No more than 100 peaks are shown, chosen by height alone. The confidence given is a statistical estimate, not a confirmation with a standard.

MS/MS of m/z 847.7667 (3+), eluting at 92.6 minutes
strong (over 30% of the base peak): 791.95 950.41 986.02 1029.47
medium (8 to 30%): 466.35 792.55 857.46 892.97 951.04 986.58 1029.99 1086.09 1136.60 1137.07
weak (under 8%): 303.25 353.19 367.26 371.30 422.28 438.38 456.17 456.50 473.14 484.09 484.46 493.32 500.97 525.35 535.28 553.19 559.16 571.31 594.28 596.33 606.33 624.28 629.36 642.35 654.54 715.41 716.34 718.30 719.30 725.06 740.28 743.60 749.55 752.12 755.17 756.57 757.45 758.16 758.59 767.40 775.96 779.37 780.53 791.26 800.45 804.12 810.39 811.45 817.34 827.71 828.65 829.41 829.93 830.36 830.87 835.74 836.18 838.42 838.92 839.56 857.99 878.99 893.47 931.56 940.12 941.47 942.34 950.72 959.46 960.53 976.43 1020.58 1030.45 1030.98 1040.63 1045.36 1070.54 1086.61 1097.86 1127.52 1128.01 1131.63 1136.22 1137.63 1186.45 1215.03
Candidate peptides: {"IGVTLSADAMPLDQEERLEAVQR": "confident, 99%"}
PTMs: none
Theoretical neutral mass: 2540.2905 Da
Mass error: -4.8 ppm
Intensity explained: 52%
Cleavages seen: 10 of 22
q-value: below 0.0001
From protein: Mg-protoporphyrin IX chelatase (AB1Y20_000090, A0AB34K4W5)
Protein positions: 288-310
Protein's organism: Prymnesium parvum
Measured neutral mass: 2540.278 Da
Identified fragments:
y2 303.25
b4 371.30
b5-H2O 466.35
b5 484.46
b6 571.31
b7 642.35
y6 715.41
b8 757.45
y13(2+) 791.95
y14(2+) 857.46
y15(2+) 892.97
y16(2+) 950.41
b10 959.46
b10 13C 960.53
y17(2+) 986.02
y18(2+) 1029.47
y19(2+) 1086.09
y20(2+) 1136.60

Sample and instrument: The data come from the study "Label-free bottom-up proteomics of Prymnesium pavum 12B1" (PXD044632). Sample origin: Prymnesium parvum. The sample: strain: 12B1; material: lyophilized cell pellet; extract: tryptic peptides (urea/SDS lysate). Digestion of the proteins employed trypsin. Instrument used: Orbitrap Fusion. Fragmentation used: CID. Fragments were measured at unit resolution, so match them within 0.5 m/z.